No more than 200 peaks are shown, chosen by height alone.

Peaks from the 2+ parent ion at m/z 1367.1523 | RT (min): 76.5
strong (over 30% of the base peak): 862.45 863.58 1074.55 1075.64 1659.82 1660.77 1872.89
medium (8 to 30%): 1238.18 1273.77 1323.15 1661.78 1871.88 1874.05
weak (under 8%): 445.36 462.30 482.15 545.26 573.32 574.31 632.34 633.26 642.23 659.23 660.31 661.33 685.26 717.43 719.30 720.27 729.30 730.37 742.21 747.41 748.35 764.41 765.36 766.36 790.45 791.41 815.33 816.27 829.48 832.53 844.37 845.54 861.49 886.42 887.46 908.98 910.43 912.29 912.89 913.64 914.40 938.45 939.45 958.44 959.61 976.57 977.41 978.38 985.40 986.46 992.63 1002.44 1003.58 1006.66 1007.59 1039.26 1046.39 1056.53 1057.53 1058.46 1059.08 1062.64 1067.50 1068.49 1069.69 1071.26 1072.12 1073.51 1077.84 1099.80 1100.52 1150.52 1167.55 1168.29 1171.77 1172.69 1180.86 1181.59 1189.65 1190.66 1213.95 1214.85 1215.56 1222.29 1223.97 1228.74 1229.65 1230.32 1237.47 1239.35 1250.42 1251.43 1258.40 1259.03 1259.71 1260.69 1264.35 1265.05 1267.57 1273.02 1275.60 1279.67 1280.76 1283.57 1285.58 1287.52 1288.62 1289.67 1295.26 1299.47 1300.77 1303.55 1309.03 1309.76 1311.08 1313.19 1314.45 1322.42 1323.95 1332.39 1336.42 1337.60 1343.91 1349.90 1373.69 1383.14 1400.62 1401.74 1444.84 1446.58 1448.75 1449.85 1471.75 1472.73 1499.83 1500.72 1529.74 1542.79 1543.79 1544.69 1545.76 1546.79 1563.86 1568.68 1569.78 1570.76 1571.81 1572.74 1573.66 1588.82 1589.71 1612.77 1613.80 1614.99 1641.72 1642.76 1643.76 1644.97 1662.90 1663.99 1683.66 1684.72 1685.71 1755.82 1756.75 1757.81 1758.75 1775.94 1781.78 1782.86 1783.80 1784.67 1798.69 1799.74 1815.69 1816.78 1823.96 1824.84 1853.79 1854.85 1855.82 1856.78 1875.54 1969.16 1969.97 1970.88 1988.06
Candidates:
1. (tmt)-SQQSSDPDPNC(cam)VDRPVEGYLAVA [0.99]
Chemical formula: C112[13C]4H182N31[15N]O42S | Precursor mass error: -0.5 ppm | Explained intensity: 38% | Bonds covered: 5 of 22 | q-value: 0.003 | Species: Homo sapiens | Precursor neutral mass: 2732.290 Da | Cleavage: one end was not made by the enzyme | Residues the ladder does not order: S1-Q3, P7-D8, P9-A23
Fragment assignments:
573.32 → b3
574.31 → b3 13C
660.31 → b4
661.33 → b4 13C
747.41 → b5
748.35 → b5 13C
844.37 → b6-H2O
845.54 → b6-NH3
862.45 → b6
863.58 → b6 13C
1056.53 → b8-H2O
1074.55 → b8 or y10
1659.82 → y15
1871.88 → y17

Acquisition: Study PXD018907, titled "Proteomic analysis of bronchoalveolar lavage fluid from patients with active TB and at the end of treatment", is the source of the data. Sample from Homo sapiens. Exploratory study of the host proteome in bronchoalveolar lavage fluid supernatant from tuberculosis patients, comparing active pretreatment TB cases with clinically cured patients at the end of standard 6-month therapy (one of whom later relapsed). All ten patient samples were multiplexed in a single TMT 10-plex set and fractionated into 10 fractions before LC-MS. Conditions of this sample: material: bronchoalveolar lavage fluid supernatant; mixed groups: active TB pretreatment and end of treatment in one TMT set; extract: albumin and IgG depleted, C18 StageTip fractionated peptides; fraction: fraction 2. Digestion of the proteins employed trypsin. Instrument: Orbitrap Fusion Lumos (fragmentation by CID). The fragment scans are low resolution (about ±0.5 m/z).